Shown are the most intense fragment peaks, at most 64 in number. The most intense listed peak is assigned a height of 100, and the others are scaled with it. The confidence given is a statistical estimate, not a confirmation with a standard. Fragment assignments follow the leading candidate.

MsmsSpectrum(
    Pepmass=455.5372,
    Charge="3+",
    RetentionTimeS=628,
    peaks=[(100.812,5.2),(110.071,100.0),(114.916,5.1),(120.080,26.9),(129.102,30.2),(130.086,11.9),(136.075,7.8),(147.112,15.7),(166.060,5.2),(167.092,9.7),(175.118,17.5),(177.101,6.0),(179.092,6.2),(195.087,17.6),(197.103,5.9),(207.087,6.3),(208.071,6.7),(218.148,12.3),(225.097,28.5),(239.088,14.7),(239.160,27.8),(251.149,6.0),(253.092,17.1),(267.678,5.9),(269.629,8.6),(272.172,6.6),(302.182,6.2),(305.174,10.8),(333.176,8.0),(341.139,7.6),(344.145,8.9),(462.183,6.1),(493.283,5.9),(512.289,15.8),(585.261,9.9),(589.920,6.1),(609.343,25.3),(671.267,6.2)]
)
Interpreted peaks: 110.071 imm. H, 120.080 imm. F, 129.102 y1-H2O, 130.086 y1-NH3, 147.112 y1, 167.092 y3 2+, 195.087 internal-HG, 197.103 a2, 207.087 b2-H2O, 218.148 y2, 225.097 b2, 253.092 internal-DH, 333.176 y3, 341.139 b6 2+, 344.145 b3-H2O, 585.261 y5
Candidate: SHHGFDVDHDAK (near certain, 99%)
Monoisotopic mass: 1363.5905 Da
Explained intensity: 60%
Bonds covered: 6 of 11
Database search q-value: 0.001
Residues whose order the peaks leave open: S1-H2, H3-D6, D8-H9

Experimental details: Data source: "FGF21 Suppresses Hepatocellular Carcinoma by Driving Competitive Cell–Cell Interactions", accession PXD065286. Sample origin: Canis lupus familiaris. MDCK cells with Tet-induced Scrib shRNA, biotin-switch assay, S-nitrosylated cysteines labelled with iodoTMT, anti-FLAG immunoprecipitation of ASK1, tryptic digestion, LC-MS/MS on Q Exactive. Proteins were digested with trypsin. Acquisition instrument: Q Exactive.